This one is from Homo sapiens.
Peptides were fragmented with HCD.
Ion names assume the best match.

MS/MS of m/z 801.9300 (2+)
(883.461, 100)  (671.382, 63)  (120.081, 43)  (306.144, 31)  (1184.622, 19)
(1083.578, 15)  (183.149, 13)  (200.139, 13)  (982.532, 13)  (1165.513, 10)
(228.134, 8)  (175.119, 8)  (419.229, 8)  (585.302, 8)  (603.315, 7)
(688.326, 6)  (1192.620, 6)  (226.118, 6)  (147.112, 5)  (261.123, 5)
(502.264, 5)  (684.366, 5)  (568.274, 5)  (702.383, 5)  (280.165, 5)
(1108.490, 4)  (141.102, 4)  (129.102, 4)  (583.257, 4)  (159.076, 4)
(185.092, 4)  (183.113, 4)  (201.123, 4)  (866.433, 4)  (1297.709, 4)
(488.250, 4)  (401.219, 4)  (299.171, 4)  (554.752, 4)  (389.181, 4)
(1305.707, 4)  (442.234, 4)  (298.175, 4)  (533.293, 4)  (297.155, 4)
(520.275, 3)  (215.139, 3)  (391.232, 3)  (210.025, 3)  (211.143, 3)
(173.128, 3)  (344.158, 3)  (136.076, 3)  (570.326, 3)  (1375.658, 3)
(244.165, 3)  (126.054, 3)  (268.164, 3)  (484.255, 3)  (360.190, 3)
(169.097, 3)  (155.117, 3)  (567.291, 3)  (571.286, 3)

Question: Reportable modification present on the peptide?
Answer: Nope.

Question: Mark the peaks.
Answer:
883.461	y8
671.382	y6
120.081	imm. F
306.144	b3
1184.622	y11
1083.578	y10
982.532	y9
175.119	y1
419.229	b4
603.315	b6-H2O
502.264	b5-H2O
702.383	b7-H2O
280.165	internal TVP-H2O
159.076	b2
183.113	internal TV-H2O
201.123	internal TV
866.433	y8-NH3
1297.709	y12
401.219	b4-H2O
442.234	y8²⁺
298.175	internal TVP
533.293	y10-H2O²⁺
520.275	b5
215.139	internal LT
391.232	a4
173.128	internal TV-CO

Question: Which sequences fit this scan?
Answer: TGFLTTVPDGPTQLR 0.99

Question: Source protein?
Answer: Tenascin-X (TNXB, P22105), residues 3838 to 3852.